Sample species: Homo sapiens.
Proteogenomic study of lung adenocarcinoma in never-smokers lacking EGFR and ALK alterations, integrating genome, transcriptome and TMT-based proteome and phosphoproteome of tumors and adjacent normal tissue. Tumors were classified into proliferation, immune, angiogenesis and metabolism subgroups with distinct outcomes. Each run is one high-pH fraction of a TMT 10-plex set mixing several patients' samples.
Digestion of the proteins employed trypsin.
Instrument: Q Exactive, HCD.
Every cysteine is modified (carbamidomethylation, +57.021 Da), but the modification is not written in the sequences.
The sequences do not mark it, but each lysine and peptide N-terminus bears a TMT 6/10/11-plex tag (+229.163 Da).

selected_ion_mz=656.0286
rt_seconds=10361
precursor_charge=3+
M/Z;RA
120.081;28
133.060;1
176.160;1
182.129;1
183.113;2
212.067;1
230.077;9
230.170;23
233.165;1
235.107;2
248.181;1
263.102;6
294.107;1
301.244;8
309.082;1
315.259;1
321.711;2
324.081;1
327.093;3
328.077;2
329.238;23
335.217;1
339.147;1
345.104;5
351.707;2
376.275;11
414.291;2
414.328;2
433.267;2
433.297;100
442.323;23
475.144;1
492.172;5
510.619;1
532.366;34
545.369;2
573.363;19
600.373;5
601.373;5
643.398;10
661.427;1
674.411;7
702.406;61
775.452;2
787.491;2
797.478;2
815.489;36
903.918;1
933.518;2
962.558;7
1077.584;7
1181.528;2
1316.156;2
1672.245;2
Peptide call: VIMELFDNDQVGK
Conf.: 0.99
Runners-up: none close
Molecular formula: C82[13C]8H146N18[15N]2O26S; Precursor mass error: -0.4 ppm; Share of listed intensity explained: 90%; Bond coverage: 11 of 12; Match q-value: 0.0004; Precursor neutral mass: 1965.064 Da
Explained peaks: {"433.30": "y2", "702.41": "b4", "815.49": "b5", "532.37": "y3", "120.08": "imm F", "329.24": "b1", "230.17": "tag ion", "442.32": "b2", "573.36": "b3", "376.28": "y1", "643.40": "y4-NH3", "230.08": "DN internal", "301.24": "a1", "1077.58": "b7", "674.41": "a4", "962.56": "b6", "263.10": "FD internal", "492.17": "FDND internal", "345.10": "DND internal", "545.37": "a3", "787.49": "a5", "414.33": "a2", "235.11": "FD-CO internal", "775.45": "y5", "797.48": "b5-H2O"}